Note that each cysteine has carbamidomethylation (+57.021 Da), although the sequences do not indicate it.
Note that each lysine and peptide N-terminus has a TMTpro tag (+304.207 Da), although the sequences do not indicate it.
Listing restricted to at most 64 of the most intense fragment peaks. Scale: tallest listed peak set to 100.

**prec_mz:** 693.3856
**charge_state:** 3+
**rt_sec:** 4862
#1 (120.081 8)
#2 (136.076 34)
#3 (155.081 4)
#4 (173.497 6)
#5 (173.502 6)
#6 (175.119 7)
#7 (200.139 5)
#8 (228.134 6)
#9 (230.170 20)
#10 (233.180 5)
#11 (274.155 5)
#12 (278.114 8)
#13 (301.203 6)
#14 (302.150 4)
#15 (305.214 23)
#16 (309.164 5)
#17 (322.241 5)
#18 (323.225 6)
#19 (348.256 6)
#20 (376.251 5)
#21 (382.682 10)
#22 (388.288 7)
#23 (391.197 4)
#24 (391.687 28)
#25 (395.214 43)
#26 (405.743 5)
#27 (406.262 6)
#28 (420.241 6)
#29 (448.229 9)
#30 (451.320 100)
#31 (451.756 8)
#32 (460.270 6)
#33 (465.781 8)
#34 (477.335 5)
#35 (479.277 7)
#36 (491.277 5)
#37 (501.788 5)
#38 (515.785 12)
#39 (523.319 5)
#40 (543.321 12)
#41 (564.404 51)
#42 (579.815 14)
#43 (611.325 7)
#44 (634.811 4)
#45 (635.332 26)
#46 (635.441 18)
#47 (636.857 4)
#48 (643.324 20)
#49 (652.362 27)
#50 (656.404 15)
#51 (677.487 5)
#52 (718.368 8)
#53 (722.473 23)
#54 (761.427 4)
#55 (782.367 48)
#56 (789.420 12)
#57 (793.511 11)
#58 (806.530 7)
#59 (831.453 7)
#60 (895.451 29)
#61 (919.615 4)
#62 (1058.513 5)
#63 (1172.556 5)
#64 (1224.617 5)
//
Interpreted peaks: y1+ = 451.320 | y2+ = 564.404 | y3+ = 635.441 | y4+ = 722.473 | y5+ = 793.511 | b1+ = 420.241 | b2+ = 491.277 | b4+ = 635.332 | b5+ = 782.367 | b6+ = 895.451 | b7+ = 1058.513 | b8+ = 1172.556 | b5-CH4SO+ = 718.368 | b6-CH4SO+ = 831.453 | internal NL-CO = 200.139 | internal NL = 228.134 | internal YN = 278.114 | internal LYN = 391.197 | imm(Y) = 136.076 | tag ion = 305.214
Proposed peptides:
1. DASGM(+15.99)LYNLASAIK | 99%
PTMs: oxidation on M5; Theoretical neutral mass: 2077.1375 Da; Error: -1.2 ppm; Cleavages seen: 12 of 13; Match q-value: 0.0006; Order not fixed by the main ion series: S3-G4

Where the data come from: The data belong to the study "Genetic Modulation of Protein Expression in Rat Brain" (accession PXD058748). The sample under study is from Rattus norvegicus. Conditions of this sample: material: whole brain. Digest: trypsin. Mass spectrometer: Orbitrap Fusion. Fragmentation method: HCD.